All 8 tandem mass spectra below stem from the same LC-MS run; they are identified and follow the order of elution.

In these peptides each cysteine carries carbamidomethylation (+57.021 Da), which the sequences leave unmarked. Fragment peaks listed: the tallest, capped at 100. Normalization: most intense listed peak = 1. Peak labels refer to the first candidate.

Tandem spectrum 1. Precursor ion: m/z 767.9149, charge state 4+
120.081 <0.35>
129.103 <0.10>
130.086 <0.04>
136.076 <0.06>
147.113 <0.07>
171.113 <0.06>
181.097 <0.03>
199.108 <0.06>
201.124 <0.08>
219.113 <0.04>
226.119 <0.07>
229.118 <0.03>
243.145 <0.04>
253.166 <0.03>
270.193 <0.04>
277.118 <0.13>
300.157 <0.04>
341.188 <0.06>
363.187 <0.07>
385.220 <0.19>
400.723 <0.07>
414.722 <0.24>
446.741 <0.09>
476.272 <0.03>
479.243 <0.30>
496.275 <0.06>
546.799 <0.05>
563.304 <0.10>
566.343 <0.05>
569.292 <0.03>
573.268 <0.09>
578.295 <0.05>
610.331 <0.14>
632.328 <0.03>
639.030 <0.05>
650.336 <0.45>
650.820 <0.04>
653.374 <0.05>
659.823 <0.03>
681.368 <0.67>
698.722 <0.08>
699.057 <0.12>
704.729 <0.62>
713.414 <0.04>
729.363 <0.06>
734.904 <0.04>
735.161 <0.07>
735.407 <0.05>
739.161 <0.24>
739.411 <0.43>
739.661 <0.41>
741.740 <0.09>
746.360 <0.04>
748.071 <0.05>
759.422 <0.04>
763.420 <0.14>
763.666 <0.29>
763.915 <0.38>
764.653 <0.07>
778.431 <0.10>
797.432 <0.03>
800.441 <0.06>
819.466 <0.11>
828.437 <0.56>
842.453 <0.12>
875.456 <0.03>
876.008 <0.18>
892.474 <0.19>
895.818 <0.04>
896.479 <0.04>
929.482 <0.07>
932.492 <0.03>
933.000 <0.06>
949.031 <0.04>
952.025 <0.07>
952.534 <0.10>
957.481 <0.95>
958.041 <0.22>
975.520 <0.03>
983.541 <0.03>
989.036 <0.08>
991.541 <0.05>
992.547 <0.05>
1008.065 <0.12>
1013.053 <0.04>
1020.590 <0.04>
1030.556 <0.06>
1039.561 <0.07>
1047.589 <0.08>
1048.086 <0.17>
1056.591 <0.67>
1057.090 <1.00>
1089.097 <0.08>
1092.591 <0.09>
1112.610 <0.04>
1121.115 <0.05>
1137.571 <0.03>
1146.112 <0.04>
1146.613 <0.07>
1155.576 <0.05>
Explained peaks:
y18²⁺ isotope: 1057.09
b9: 957.48
b7: 681.37
y18²⁺: 1056.59
y18³⁺: 704.73
b8: 828.44
y6: 650.34
y26⁴⁺ isotope: 739.41
y26⁴⁺ 2nd isotope: 739.66
precursor-NH3⁴⁺ isotope: 763.92
imm F: 120.08
b9²⁺: 479.24
precursor-NH3⁴⁺: 763.67
y26⁴⁺: 739.16
b8²⁺: 414.72
b3: 385.22
y8: 892.47
y15²⁺: 876.01
y18-H2O²⁺ isotope: 1048.09
precursor-H2O⁴⁺: 763.42
b6: 610.33
int(FE): 277.12
y17²⁺: 1008.07
y14²⁺: 819.47
y5: 563.30
y1-H2O: 129.10
y7: 778.43
y10: 1092.59
int(PGAAFE): 573.27
y8²⁺: 446.74
y18-H2O²⁺: 1047.59
b19²⁺: 1089.10
a2: 201.12
b17²⁺: 989.04
y3: 363.19
int(PGA): 226.12
a9: 929.48
b20²⁺ isotope: 1146.61
y1: 147.11
b18²⁺: 1039.56
int(PT-CO): 171.11
a8: 800.44
imm Y: 136.08
y9²⁺: 496.28
b7²⁺: 341.19
b18-H2O²⁺: 1030.56
b16²⁺ isotope: 933.00
int(PT): 199.11
a7: 653.37
y19²⁺: 1121.12
b11²⁺: 578.30
y10²⁺: 546.80
y9 isotope: 992.55
b11: 1155.58
y9: 991.54
y1-NH3: 130.09
int(NK): 243.15
int(IR): 270.19
b20²⁺: 1146.11
int(AF): 219.11
y16-NH3²⁺: 949.03
b12-H2O²⁺: 650.82
y4: 476.27
b2: 229.12
b11-H2O: 1137.57
b16²⁺: 932.49
int(PT-H2O): 181.10
b12²⁺: 659.82
y8-NH3: 875.46
b11-H2O²⁺: 569.29
y6-H2O: 632.33
What it could be:
* DIRPGAAFEPTYIYRLLTVNKSSLSEK, 99%
Formula: C139H222N36O42 | Backbone bonds with an ion: 21 of 26 | Protein: Ubiquitin carboxyl-terminal hydrolase 10 (USP10, Q14694) | Location: 492-518 | Taxon: Homo sapiens

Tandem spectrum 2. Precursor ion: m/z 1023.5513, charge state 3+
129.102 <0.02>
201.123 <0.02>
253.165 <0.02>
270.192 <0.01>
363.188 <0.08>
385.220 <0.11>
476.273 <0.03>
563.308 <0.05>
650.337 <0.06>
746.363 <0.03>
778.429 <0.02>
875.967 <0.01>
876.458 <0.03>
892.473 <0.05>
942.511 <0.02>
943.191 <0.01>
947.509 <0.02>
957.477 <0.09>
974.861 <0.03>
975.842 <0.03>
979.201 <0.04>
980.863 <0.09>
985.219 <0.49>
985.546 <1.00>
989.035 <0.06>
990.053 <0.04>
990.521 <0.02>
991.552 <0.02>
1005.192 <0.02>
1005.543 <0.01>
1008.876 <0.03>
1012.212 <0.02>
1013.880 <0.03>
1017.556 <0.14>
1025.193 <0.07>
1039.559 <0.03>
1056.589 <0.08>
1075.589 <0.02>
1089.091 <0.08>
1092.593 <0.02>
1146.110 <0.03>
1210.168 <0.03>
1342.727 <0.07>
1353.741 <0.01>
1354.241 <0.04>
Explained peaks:
precursor-H2O³⁺: 1017.56
b3: 385.22
b9: 957.48
y3: 363.19
b19²⁺: 1089.09
y18²⁺: 1056.59
y24²⁺: 1342.73
b17²⁺: 989.04
y6: 650.34
y5: 563.31
y8: 892.47
b21²⁺: 1210.17
b20²⁺: 1146.11
y4: 476.27
b18²⁺: 1039.56
a2: 201.12
y9: 991.55
y7: 778.43
y10: 1092.59
y1-H2O: 129.10
b24²⁺: 1353.74
What it could be:
* DIRPGAAFEPTYIYRLLTVNKSSLSEK, 90%
Formula: C139H222N36O42 | Backbone bonds with an ion: 10 of 26 | Protein: Ubiquitin carboxyl-terminal hydrolase 10 (USP10, Q14694) | Location: 492-518 | Taxon: Homo sapiens

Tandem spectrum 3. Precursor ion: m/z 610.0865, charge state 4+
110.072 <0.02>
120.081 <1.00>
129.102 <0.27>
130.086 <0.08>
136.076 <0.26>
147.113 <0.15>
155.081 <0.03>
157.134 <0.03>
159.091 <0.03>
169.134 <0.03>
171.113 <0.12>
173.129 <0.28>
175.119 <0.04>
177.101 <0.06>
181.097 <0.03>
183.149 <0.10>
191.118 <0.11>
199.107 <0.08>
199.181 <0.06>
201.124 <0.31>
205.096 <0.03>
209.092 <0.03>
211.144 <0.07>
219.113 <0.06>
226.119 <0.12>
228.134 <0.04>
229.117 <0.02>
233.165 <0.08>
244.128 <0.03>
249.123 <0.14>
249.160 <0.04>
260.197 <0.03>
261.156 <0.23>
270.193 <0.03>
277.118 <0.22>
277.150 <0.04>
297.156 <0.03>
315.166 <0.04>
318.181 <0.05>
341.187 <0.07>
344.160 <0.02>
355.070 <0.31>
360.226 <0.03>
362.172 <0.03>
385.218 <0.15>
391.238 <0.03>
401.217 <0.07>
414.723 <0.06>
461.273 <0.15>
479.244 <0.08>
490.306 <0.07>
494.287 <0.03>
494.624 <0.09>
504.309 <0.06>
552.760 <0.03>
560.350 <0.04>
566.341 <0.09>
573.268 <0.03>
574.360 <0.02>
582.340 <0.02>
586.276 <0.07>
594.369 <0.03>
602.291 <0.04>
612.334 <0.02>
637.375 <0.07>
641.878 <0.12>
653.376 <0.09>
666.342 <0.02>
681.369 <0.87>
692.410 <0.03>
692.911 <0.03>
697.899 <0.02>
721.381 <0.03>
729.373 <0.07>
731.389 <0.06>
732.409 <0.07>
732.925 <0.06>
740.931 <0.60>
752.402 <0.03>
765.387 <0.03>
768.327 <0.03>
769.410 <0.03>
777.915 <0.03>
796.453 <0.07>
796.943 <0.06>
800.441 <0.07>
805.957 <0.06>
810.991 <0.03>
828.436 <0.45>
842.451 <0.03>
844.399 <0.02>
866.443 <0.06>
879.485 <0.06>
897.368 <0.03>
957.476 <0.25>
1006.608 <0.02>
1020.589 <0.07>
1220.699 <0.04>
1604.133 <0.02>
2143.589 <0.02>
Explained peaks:
imm F: 120.08
b7: 681.37
y12²⁺: 740.93
b8: 828.44
a2: 201.12
y1-H2O: 129.10
imm Y: 136.08
b9: 957.48
y2: 261.16
int(FE): 277.12
y4: 461.27
y1: 147.11
b3: 385.22
int(FE-CO): 249.12
int(PT-CO): 171.11
int(PGA): 226.12
y10²⁺: 641.88
int(AF-CO): 191.12
a7: 653.38
b9²⁺: 479.24
int(PT): 199.11
y1-NH3: 130.09
a8: 800.44
y12-NH3²⁺: 732.41
b7²⁺: 341.19
y13-H2O²⁺: 796.45
b8²⁺: 414.72
y13-NH3²⁺: 796.94
int(AF): 219.11
int(TVN): 315.17
y9²⁺: 560.35
int(IR): 270.19
int(PGAAFE): 573.27
y2-NH3: 244.13
y11²⁺ isotope: 692.91
y12³⁺: 494.29
int(PG): 155.08
int(PT-H2O): 181.10
b6-NH3²⁺: 297.16
y3: 360.23
int(PTY): 362.17
y11²⁺: 692.41
b2: 229.12
int(PTY-H2O): 344.16
y8: 1006.61
y5: 574.36
What it could be:
* DIRPGAAFEPTYIYRLLTVNK, 99%
Formula: C113H177N29O31 | Backbone bonds with an ion: 14 of 20 | Protein: Ubiquitin carboxyl-terminal hydrolase 10 (USP10, Q14694) | Location: 492-512 | Taxon: Homo sapiens

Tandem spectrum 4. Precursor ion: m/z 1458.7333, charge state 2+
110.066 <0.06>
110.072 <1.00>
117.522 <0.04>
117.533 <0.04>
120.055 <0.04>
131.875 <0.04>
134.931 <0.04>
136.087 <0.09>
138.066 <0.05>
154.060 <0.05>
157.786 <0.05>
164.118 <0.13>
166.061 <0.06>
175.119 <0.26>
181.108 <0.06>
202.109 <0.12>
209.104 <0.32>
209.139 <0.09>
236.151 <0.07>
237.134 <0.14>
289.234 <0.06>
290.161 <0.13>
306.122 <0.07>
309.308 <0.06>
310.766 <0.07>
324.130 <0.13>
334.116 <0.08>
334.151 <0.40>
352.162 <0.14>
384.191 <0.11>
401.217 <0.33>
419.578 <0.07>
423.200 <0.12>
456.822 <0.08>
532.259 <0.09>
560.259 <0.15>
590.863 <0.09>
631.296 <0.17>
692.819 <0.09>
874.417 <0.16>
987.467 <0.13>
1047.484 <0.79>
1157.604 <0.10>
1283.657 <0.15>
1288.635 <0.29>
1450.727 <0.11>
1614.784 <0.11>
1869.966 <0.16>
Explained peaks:
imm H: 110.07
b10: 1047.48
b3-H2O: 334.15
y3: 401.22
int(AH): 209.10
y12: 1288.64
y1: 175.12
b6: 631.30
y8: 874.42
y18: 1869.97
b5: 560.26
b2: 237.13
b3: 352.16
y9: 987.47
int(DAH): 324.13
b4: 423.20
y3-NH3: 384.19
y11: 1157.60
a2: 209.14
int(AH-CO): 181.11
What it could be:
* HVDAHATLSDGVVVQVMGLLSNSGQPER, 90%
Formula: C123H202N38O42S | Backbone bonds with an ion: 12 of 27 | Protein: Ras GTPase-activating protein-binding protein 2 (G3BP2, Q9UN86) | Location: 79-106 | Taxon: Homo sapiens

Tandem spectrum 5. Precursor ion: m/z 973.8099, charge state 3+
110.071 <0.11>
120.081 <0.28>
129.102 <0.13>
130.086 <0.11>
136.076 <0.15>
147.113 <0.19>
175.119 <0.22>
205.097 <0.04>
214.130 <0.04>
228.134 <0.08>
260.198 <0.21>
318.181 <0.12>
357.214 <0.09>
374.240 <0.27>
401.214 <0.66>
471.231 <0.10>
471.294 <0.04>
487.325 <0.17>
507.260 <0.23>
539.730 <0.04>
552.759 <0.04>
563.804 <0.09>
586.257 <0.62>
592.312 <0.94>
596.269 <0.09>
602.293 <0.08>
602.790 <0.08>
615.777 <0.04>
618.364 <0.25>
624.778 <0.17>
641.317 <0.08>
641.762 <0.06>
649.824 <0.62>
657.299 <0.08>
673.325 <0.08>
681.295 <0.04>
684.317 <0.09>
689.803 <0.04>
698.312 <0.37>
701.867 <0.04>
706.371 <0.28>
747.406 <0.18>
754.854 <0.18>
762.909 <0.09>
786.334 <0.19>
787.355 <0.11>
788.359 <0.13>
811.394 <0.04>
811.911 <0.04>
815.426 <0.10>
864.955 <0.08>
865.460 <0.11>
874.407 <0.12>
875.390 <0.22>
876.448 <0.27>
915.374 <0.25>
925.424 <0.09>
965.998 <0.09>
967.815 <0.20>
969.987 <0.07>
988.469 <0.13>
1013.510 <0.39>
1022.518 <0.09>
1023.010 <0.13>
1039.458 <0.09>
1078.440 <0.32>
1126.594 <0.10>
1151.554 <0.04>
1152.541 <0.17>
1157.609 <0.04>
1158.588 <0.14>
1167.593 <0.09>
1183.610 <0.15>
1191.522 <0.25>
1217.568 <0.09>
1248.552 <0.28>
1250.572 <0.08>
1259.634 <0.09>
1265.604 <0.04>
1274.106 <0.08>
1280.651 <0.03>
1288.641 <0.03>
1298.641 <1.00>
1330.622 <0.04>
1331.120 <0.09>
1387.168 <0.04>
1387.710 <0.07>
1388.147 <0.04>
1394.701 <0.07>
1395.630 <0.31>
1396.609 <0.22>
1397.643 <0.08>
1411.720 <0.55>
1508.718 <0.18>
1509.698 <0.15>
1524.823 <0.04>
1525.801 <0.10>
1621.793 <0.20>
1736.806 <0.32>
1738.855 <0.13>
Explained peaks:
y11: 1298.64
y10²⁺: 592.31
b5: 586.26
y11²⁺: 649.82
y12: 1411.72
y8: 1013.51
b12²⁺: 698.31
b15: 1736.81
b9: 1078.44
b12: 1395.63
y12²⁺: 706.37
b11: 1248.55
imm F: 120.08
y7: 876.45
y3: 374.24
y5: 618.36
b8: 915.37
b10: 1191.52
y8²⁺: 507.26
y2: 260.20
b14: 1621.79
precursor-H2O³⁺: 967.82
b7: 786.33
y1: 147.11
y6: 747.41
b13²⁺: 754.85
b13: 1508.72
y4: 487.33
b11²⁺: 624.78
imm Y: 136.08
y10: 1183.61
y20-H2O²⁺: 1158.59
y1-H2O: 129.10
int(LGF): 318.18
y1-NH3: 130.09
y15²⁺ isotope: 865.46
imm H: 110.07
b4: 471.23
y9: 1126.59
y13²⁺: 762.91
b23²⁺ isotope: 1331.12
b10²⁺: 596.27
y3-NH3: 357.21
y20²⁺: 1167.59
y9²⁺: 563.80
int(LN): 228.13
y15²⁺: 864.96
y11-NH3²⁺: 641.32
b6: 657.30
y12-NH3: 1394.70
b14²⁺: 811.39
b24²⁺: 1387.17
b20²⁺: 1151.55
y13: 1524.82
b23²⁺: 1330.62
b11-H2O²⁺: 615.78
int(GF): 205.10
b12-NH3²⁺: 689.80
b9²⁺: 539.73
b2: 214.13
y11-H2O: 1280.65
What it could be:
* GRQEDAEEYLGFILN[Deamidated]GLHEEMLNLK, 99%
Formula: C128H199N33O43S | Backbone bonds with an ion: 22 of 24 | Protein: Ubiquitin carboxyl-terminal hydrolase 10 (USP10, Q14694) | Location: 519-543 | Taxon: Homo sapiens

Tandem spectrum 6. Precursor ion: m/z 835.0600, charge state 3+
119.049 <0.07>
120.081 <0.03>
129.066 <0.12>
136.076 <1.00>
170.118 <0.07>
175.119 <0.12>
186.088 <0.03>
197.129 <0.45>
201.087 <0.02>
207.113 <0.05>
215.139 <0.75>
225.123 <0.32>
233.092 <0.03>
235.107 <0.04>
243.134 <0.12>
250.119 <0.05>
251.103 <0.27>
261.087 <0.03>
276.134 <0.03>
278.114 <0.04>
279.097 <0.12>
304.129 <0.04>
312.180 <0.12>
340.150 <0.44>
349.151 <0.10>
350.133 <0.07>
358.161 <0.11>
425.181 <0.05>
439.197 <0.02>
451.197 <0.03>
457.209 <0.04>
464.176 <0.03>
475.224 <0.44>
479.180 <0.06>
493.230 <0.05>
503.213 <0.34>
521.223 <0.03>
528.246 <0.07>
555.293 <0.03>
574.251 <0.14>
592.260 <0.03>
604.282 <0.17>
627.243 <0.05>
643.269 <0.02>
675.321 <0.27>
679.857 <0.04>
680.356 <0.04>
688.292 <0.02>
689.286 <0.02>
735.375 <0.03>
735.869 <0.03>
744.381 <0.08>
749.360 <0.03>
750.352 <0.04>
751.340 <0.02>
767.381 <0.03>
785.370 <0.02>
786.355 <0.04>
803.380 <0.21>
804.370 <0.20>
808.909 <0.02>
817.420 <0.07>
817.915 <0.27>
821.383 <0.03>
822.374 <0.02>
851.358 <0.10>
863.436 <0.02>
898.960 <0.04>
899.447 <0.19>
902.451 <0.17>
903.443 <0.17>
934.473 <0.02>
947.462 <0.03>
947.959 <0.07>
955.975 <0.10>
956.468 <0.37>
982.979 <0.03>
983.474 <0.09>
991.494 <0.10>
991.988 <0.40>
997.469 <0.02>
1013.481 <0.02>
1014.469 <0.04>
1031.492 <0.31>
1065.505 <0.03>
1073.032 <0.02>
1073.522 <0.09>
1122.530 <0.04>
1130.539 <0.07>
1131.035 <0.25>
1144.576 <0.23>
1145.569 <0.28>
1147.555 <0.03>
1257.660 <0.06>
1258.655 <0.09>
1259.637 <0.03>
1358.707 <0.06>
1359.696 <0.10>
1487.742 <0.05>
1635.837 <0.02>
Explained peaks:
imm Y: 136.08
a2: 215.14
b3-H2O: 340.15
y16²⁺: 991.99
y15²⁺: 956.47
b4-H2O: 503.21
b2-H2O: 225.12
y8: 1031.49
y13²⁺: 817.92
int(DY-CO): 251.10
y5: 675.32
y18²⁺: 1131.04
y9: 1144.58
y6: 803.38
y14²⁺: 899.45
y7: 902.45
y4: 604.28
b5-H2O: 574.25
y2: 312.18
int(DY): 279.10
b2: 243.13
y1: 175.12
b3: 358.16
b7-H2O: 851.36
int(YAN): 349.15
y17²⁺: 1073.52
y16-NH3²⁺: 983.47
y12²⁺: 744.38
y15-NH3²⁺: 947.96
int(DYA): 350.13
y11: 1358.71
y10: 1257.66
a4: 493.23
int(NY-CO): 250.12
y12: 1487.74
int(YA-CO): 207.11
int(NYF): 425.18
int(NY): 278.11
y11²⁺ isotope: 680.36
y11²⁺: 679.86
int(YA): 235.11
y18-NH3²⁺: 1122.53
y8-NH3: 1014.47
y6-NH3: 786.36
y16-H2O²⁺: 982.98
imm F: 120.08
b5: 592.26
y12-NH3²⁺: 735.87
int(DYAN): 464.18
int(AN): 186.09
y12-H2O²⁺: 735.38
b4: 521.22
y15-H2O²⁺: 947.46
b6-NH3: 689.29
y6-H2O: 785.37
y8-H2O: 1013.48
y13-H2O²⁺: 808.91
b6-H2O: 688.29
int(AE): 201.09
What it could be:
* EIDYANYFQ[Deamidated]TLIEVQAEYHR, 99%
Formula: C114H163N27O37 | Backbone bonds with an ion: 17 of 19 | Protein: Rho GTPase-activating protein 44 (ARHGAP44, Q17R89) | Location: 208-227 | Taxon: Homo sapiens

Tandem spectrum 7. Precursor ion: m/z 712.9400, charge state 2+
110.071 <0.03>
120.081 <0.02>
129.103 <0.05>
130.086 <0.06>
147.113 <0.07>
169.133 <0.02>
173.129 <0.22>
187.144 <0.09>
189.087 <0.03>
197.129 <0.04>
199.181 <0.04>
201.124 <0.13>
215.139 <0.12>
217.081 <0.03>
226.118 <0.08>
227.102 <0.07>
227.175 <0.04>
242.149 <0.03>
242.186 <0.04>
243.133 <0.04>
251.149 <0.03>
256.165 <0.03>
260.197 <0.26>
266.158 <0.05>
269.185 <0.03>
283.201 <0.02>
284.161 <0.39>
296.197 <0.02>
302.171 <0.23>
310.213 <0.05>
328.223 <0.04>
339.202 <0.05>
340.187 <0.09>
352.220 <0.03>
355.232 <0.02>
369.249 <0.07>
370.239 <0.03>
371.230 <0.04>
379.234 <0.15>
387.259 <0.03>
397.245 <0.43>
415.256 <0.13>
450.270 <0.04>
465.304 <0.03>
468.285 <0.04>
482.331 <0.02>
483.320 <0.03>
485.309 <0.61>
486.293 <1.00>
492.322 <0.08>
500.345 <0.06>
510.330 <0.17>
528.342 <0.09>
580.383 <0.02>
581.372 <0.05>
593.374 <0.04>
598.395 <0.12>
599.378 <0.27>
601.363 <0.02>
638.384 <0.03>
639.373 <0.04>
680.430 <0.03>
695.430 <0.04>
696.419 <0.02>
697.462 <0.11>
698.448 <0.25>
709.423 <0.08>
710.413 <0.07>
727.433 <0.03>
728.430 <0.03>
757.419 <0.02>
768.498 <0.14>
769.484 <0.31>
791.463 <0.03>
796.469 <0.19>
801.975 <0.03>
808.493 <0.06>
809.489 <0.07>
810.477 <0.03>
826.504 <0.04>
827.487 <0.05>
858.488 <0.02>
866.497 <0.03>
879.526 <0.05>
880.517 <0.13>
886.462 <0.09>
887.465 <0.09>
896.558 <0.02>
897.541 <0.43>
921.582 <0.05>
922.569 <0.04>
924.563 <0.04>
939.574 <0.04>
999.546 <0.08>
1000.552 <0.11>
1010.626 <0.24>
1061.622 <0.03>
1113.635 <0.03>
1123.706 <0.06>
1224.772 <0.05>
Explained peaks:
y4: 486.29
b4-H2O: 397.25
y8: 897.54
b3-H2O: 284.16
y7: 769.48
y5: 599.38
y2: 260.20
y6: 698.45
y9: 1010.63
b3: 302.17
a2: 173.13
b5-H2O: 510.33
b2: 201.12
b4: 415.26
y8-NH3: 880.52
int(LT): 215.14
int(LT-CO): 187.14
b5: 528.34
int(LPQ[Deamidated]): 340.19
b7-H2O: 709.42
b7-NH3: 710.41
int(PQ[Deamidated]): 227.10
y1: 147.11
b8-H2O: 808.49
y10: 1123.71
a5: 500.35
y1-NH3: 130.09
int(VLP): 310.21
y1-H2O: 129.10
b9-H2O: 921.58
b8: 826.50
b6-NH3: 639.37
int(LTL): 328.22
y3-H2O: 371.23
int(LL): 227.18
int(Q[Deamidated]I): 243.13
int(LT-H2O): 197.13
int(LL-CO): 199.18
b9-NH3: 922.57
y2-H2O: 242.19
y4-H2O: 468.29
int(LQ): 242.15
b7: 727.43
a4: 387.26
b6-H2O: 638.38
int(LLQ): 355.23
What it could be:
* SLTLLQAVLPQ[Deamidated]IK, 99%
Formula: C66H117N15O19 | Backbone bonds with an ion: 10 of 12 | Protein: Rho GTPase-activating protein 44 (ARHGAP44, Q17R89) | Location: 229-241 | Taxon: Homo sapiens

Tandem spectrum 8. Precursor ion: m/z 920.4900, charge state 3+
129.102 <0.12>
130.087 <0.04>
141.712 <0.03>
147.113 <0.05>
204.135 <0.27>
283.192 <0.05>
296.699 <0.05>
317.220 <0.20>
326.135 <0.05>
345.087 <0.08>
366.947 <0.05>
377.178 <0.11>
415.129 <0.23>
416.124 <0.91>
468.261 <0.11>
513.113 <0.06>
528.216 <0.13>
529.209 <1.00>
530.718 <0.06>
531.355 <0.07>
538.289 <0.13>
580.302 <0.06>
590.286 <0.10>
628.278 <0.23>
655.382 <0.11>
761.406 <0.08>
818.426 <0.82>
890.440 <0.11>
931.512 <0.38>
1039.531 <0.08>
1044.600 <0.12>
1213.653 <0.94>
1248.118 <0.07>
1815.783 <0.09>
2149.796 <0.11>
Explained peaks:
y8: 818.43
y9: 931.51
y2: 204.14
y3: 317.22
y10: 1044.60
y1-H2O: 129.10
y7: 761.41
y5: 531.36
y1: 147.11
y1-NH3: 130.09
What it could be:
* KLPLTTLAQ[Deamidated]CLMEGSAILGDDTLLGK, 85%
Formula: C120H207N29O40S2 | Backbone bonds with an ion: 8 of 25 | Protein: Rho GTPase-activating protein 44 (ARHGAP44, Q17R89) | Location: 68-93 | Taxon: Homo sapiens

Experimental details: Source organism: Homo sapiens. enzyme=trypsin. The peptide ions were fragmented by HCD.